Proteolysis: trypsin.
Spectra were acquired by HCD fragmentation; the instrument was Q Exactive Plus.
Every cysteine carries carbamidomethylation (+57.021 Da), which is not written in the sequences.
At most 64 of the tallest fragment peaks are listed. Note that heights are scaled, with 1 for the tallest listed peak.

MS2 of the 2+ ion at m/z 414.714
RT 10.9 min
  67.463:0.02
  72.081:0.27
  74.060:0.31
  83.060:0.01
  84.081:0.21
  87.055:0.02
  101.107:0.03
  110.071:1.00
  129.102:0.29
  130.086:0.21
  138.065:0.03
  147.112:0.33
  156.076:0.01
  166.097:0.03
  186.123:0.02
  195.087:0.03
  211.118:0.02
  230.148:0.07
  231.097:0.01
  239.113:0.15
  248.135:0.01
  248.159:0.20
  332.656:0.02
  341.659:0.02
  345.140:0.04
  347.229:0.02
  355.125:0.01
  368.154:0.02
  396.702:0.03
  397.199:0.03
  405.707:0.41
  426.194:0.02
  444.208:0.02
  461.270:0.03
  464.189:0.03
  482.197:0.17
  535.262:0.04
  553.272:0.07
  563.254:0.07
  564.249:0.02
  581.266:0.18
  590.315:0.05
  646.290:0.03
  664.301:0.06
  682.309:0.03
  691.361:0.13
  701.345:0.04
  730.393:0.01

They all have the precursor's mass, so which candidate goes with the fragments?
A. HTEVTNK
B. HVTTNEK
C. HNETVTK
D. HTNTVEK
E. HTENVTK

Answer: E
Ion matches (b and y): 8 for A, 5 for B, 8 for C, 7 for D and 12 for E.

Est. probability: 0.99
What each peak is:
72.081,V immonium
74.060,T immonium
84.081,K-NH3 immonium
87.055,N immonium
101.107,K immonium
110.071,H immonium
129.102,y1-H2O
130.086,y1-NH3
147.112,y1
211.118,a2
230.148,y2-H2O
231.097,TE internal
239.113,b2
248.159,y2
332.656,b6-H2O 2+
341.659,b6 2+
345.140,TEN internal
347.229,y3
368.154,b3
405.707,prec-H2O 2+
444.208,TENV internal
461.270,y4
464.189,b4-H2O
482.197,b4
553.272,a5
563.254,b5-H2O
581.266,b5
590.315,y5
664.301,b6-H2O
682.309,b6
691.361,y6